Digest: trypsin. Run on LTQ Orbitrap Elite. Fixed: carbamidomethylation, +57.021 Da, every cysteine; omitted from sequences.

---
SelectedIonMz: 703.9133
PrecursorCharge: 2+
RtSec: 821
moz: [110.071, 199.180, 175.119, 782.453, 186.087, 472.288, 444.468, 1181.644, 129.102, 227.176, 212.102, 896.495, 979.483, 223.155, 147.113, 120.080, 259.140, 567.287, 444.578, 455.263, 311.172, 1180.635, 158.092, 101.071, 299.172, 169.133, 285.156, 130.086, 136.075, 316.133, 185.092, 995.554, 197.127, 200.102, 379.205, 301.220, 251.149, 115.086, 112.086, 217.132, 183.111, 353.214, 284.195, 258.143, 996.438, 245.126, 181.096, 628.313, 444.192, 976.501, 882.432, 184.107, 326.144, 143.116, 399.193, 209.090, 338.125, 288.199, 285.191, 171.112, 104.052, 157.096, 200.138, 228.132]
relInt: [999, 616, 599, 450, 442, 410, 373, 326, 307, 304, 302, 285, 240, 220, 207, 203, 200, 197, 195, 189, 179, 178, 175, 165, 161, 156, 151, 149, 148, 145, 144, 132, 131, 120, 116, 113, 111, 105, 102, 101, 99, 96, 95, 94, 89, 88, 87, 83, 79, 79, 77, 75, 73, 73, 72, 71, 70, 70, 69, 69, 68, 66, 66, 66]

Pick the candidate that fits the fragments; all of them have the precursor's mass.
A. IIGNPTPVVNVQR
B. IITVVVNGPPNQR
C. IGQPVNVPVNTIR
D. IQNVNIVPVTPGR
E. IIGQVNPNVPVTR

(E)

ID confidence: near certain
Explained peaks: {"Q immonium": 101.071, "R-NH3 immonium": 112.086, "y1-NH3": 158.092, "y1": 175.119, "a2": 199.180, "b2": 227.176, "y2-NH3": 259.140, "b3": 284.195, "internal-GQV": 285.156, "internal-IGQ": 299.172, "internal-VNP": 311.172, "internal-NPN": 326.144, "y4-NH3": 455.263, "y4": 472.288, "y7": 782.453, "y8": 896.495, "y9": 995.554, "y11": 1180.635}